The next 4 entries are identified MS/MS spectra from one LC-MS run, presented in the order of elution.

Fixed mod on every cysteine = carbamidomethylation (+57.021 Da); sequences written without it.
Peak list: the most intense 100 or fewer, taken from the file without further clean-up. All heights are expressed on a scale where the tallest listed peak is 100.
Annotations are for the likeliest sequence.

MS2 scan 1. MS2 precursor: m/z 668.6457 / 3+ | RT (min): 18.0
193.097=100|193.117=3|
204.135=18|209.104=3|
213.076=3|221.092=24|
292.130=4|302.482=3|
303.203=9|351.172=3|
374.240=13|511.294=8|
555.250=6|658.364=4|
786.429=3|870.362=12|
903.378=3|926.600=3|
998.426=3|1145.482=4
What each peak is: a(2) at 193.097; y(2) at 204.135; int(HA) at 209.104; b(2) at 221.092; int(YQ) at 292.130; y(3) at 303.203; y(4) at 374.240; y(5) at 511.294; int(PARDD) at 555.250; y(6) at 658.364; y(7) at 786.429; b(8) at 903.378
First choice: GYQPARDDEADQFHAVGK
Estimated probability: 90%
Share of listed intensity explained: 85% | Backbone bonds with an ion: 8 of 17 | Precursor neutral mass: 2002.915 Da | Residues whose order the peaks leave open: G1-Y2, Q3-D8, E9-D11, G17-K18

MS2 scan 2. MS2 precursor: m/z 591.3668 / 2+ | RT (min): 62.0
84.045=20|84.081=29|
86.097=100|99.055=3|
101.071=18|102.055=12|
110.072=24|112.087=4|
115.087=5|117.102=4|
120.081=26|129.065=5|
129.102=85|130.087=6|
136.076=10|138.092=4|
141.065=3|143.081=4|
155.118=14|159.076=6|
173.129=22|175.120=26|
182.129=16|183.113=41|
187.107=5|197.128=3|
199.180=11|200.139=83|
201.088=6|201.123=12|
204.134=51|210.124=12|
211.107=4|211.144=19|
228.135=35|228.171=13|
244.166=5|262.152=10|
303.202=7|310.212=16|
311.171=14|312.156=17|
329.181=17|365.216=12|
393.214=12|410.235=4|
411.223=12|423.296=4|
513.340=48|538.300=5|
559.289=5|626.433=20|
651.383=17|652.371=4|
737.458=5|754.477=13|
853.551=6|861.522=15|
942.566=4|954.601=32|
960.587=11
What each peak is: immonium Q-NH3 at 84.045; immonium K-NH3 at 84.081; immonium L/I at 86.097; a(1) at 101.071; int(VT-CO) at 173.129; int(VT-H2O) at 183.113; y(2)-NH3 at 187.107; a(2) at 200.139; int(VT) at 201.123; y(2) at 204.134; b(2)-H2O at 210.124; b(2)-NH3 at 211.107; int(LP) at 211.144; b(2) at 228.135; int(VK) at 228.171; y(3) at 303.202; int(PLV) at 310.212; b(3)-H2O at 311.171; b(3)-NH3 at 312.156; b(3) at 329.181; b(4)-H2O at 410.235; b(4)-NH3 at 411.223; int(LPLV) at 423.296; y(5) at 513.340; b(5)-H2O at 538.300; y(6) at 626.433; b(6)-H2O at 651.383; b(6)-NH3 at 652.371; y(7)-NH3 at 737.458; y(7) at 754.477; y(8) at 853.551; b(8)-H2O at 861.522; y(9) at 954.601; b(9)-H2O at 960.587
First choice: QVTVQLPLVKG
Estimated probability: 99%
Share of listed intensity explained: 69% | Backbone bonds with an ion: 7 of 10 | Precursor neutral mass: 1180.719 Da | Residues whose order the peaks leave open: Q1-V2, P7-L8, K10-G11

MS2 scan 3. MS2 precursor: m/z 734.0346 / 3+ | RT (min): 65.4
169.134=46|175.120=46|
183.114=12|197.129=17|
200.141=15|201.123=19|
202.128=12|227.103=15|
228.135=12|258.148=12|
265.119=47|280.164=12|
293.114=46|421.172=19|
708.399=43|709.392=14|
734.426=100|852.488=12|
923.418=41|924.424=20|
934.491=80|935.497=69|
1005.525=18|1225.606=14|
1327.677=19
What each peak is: int(PV-CO) at 169.134; y(1) at 175.120; int(VT-H2O) at 183.114; int(PV) at 197.129; int(QV-CO) at 200.141; int(VT) at 201.123; int(PE) at 227.103; int(QV) at 228.135; int(VGT) at 258.148; a(2) at 265.119; b(2) at 293.114; b(3) at 421.172; y(5) at 708.399; y(7) at 934.491; y(7) 13C at 935.497; y(8) at 1005.525; y(10) at 1225.606
First choice: YEQVGTPVTGYAPEPWHLR
Estimated probability: 90%
Share of listed intensity explained: 70% | Backbone bonds with an ion: 7 of 18 | Precursor neutral mass: 2199.082 Da | Residues whose order the peaks leave open: Y1-E2, V4-T9, G10-Y11, P13-E14, P15-L18

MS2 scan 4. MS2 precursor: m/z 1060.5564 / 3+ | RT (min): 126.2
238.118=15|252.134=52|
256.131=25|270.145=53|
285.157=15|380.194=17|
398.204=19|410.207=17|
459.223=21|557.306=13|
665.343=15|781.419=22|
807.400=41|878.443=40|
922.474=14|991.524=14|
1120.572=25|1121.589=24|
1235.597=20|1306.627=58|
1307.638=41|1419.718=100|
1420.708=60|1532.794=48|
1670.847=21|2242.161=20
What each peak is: b(3)-H2O at 238.118; int(PAT-H2O) at 252.134; b(3) at 256.131; int(PAT) at 270.145; int(GIN) at 285.157; int(PATQ) at 398.204; b(5)-H2O at 410.207; int(PFVD) at 459.223; y(5) at 557.306; y(7) at 807.400; y(8) at 878.443; b(10)-NH3 at 922.474; y(9) at 991.524; y(10) at 1120.572; y(11) at 1235.597; y(12) at 1306.627; y(12) 13C at 1307.638; y(13) at 1419.718; y(14) at 1532.794
First choice: ASPATQGINVPFVDLHILADELASYGPEVR
Estimated probability: 90%
Share of listed intensity explained: 78% | Backbone bonds with an ion: 10 of 29 | Precursor neutral mass: 3178.647 Da | Residues whose order the peaks leave open: A1-P3, A4-H16, S24-Y25, G26-R30

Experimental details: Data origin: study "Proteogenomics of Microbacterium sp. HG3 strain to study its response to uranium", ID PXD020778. The biological material was derived from Microbacterium sp. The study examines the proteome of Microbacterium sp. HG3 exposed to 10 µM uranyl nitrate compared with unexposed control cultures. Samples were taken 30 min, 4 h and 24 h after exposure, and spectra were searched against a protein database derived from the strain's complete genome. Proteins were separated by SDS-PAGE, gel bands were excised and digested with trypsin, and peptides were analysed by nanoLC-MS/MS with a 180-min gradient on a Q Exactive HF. The sample: strain: HG3. Proteins were subjected to digestion with trypsin. Measured on Q Exactive HF.